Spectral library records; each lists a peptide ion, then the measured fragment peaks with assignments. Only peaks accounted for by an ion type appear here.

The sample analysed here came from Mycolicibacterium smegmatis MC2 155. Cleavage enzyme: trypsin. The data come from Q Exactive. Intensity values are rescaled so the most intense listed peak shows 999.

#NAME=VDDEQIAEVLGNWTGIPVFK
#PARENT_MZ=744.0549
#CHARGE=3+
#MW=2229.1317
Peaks
- mz 159.09 intensity 334 <imm(W)>
- mz 197.13 intensity 231 <y3++>
- mz 201.09 intensity 113 <AE internal>
- mz 201.13 intensity 120 <EV-CO internal>
- mz 229.12 intensity 101 <EV internal>
- mz 231.06 intensity 67 <DD internal>
- mz 242.15 intensity 69 <QI internal>
- mz 245.08 intensity 130 <DE internal>
- mz 258.11 intensity 75 <EQ internal>
- mz 276.17 intensity 73 <y2-H2O>
- mz 294.18 intensity 480 <y2>
- mz 300.16 intensity 90 <AEV internal>
- mz 330.13 intensity 98 <b3>
- mz 344.20 intensity 112 <PVF internal>
- mz 360.11 intensity 83 <DDE internal>
- mz 373.14 intensity 123 <DEQ internal>
- mz 488.17 intensity 133 <DDEQ internal>
- mz 490.31 intensity 999 <y4>
- mz 587.23 intensity 108 <b5>
- mz 660.41 intensity 207 <y6>
- mz 700.32 intensity 90 <b6>
- mz 761.46 intensity 260 <y7>
- mz 771.35 intensity 58 <b7>
- mz 886.50 intensity 81 <y16++>
- mz 900.40 intensity 124 <b8>
- mz 947.55 intensity 61 <y8>
- mz 999.47 intensity 82 <b9>
- mz 1101.58 intensity 67 <y10-NH3>
- mz 1118.61 intensity 101 <y10>
Match confidence: 0.99

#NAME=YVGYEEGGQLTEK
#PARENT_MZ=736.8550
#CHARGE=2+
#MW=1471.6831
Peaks
- mz 102.06 intensity 45 <imm(E)>
- mz 129.10 intensity 146 <y1-H2O>
- mz 130.09 intensity 38 <y1-NH3>
- mz 136.08 intensity 999 <imm(Y)>
- mz 147.11 intensity 73 <y1>
- mz 186.09 intensity 36 <GQ internal>
- mz 193.10 intensity 147 <GY-CO internal>
- mz 221.09 intensity 62 <GY internal>
- mz 235.15 intensity 603 <a2>
- mz 243.11 intensity 56 <GGQ internal>
- mz 258.15 intensity 40 <y2-H2O>
- mz 263.14 intensity 170 <b2>
- mz 265.12 intensity 29 <YE-CO internal>
- mz 276.16 intensity 38 <y2>
- mz 293.12 intensity 35 <YE internal>
- mz 320.16 intensity 102 <b3>
- mz 350.14 intensity 27 <GYE internal>
- mz 372.15 intensity 30 <EGGQ internal>
- mz 377.21 intensity 82 <y3>
- mz 490.29 intensity 70 <y4>
- mz 675.37 intensity 38 <y6>
- mz 732.39 intensity 99 <y7>
- mz 861.44 intensity 86 <y8>
- mz 972.47 intensity 30 <y9-H2O>
- mz 990.48 intensity 83 <y9>
- mz 1210.57 intensity 171 <y11>
Match confidence: 0.99

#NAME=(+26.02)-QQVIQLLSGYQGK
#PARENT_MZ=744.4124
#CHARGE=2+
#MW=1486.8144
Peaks
- mz 127.09 intensity 225 <a1>
- mz 129.10 intensity 356 <y1-H2O>
- mz 136.08 intensity 922 <imm(Y)>
- mz 147.11 intensity 189 <y1>
- mz 155.08 intensity 669 <b1>
- mz 204.13 intensity 381 <y2>
- mz 242.15 intensity 405 <IQ internal>
- mz 255.15 intensity 270 <a2>
- mz 266.11 intensity 840 <b2-NH3>
- mz 283.14 intensity 999 <b2>
- mz 314.18 intensity 240 <y3-H2O>
- mz 315.17 intensity 401 <y3-NH3>
- mz 332.19 intensity 288 <y3>
- mz 341.22 intensity 166 <QVI internal>
- mz 355.23 intensity 189 <IQL internal>
- mz 365.18 intensity 493 <b3-NH3>
- mz 382.21 intensity 521 <b3>
- mz 552.28 intensity 382 <y5>
- mz 639.31 intensity 729 <y6>
- mz 865.48 intensity 396 <y8>
- mz 976.51 intensity 251 <y9-NH3>
- mz 993.54 intensity 242 <y9>
- mz 1106.62 intensity 290 <y10>
Match confidence: 0.90